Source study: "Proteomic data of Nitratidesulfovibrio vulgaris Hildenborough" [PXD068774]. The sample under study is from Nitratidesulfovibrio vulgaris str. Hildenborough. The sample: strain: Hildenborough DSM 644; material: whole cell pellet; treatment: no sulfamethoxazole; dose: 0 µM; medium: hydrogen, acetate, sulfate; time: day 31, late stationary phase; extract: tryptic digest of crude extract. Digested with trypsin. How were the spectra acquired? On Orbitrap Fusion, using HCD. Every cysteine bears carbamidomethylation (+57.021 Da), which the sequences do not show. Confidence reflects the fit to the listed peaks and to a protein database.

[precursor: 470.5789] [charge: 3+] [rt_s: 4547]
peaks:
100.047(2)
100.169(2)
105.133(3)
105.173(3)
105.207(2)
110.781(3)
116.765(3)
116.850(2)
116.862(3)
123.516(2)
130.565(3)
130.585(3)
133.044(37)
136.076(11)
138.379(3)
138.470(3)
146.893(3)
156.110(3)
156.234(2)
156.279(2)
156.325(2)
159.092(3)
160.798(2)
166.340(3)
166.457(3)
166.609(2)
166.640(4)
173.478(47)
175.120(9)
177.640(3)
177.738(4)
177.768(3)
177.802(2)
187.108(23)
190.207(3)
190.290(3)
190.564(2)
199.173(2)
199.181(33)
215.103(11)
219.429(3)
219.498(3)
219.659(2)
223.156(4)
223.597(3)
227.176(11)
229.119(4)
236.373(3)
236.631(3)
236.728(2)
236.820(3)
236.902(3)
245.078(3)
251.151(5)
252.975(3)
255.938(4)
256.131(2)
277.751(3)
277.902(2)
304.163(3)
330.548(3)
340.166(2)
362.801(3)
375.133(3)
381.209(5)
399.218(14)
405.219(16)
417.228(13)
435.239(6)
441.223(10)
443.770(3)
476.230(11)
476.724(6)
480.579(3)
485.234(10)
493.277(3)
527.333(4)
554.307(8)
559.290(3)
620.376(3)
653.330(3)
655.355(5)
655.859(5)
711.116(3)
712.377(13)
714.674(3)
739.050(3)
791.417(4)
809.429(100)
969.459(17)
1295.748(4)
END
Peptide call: ILDVCPGTLHER (confident, 99%)
Modified residues: only the fixed ones
Molecular formula: C60H100N18O19S
Calculated monoisotopic mass: 1408.7133 Da
Error: +1.1 ppm
Cleavages seen: 9 of 11
From protein: Fructose-1,6-bisphosphatase class 1 (fbp, Q72AZ9)
Residues the ladder does not order: D3-V4
What each peak is: 133.044 (imm C(cam)), 175.120 (y1), 187.108 (int. DV-CO), 199.181 (a2), 215.103 (int. DV), 223.156 (int. LH-CO), 227.176 (b2), 229.119 (int. LD), 251.151 (int. LH), 256.131 (int. PGT), 304.163 (y2), 375.133 (int. DVC), 405.219 (y7 2+), 441.223 (y3), 476.230 (y8-H2O 2+), 476.724 (y8-NH3 2+), 485.234 (y8 2+), 554.307 (y4), 655.355 (y5), 712.377 (y6), 791.417 (y7-H2O), 809.429 (y7), 969.459 (y8)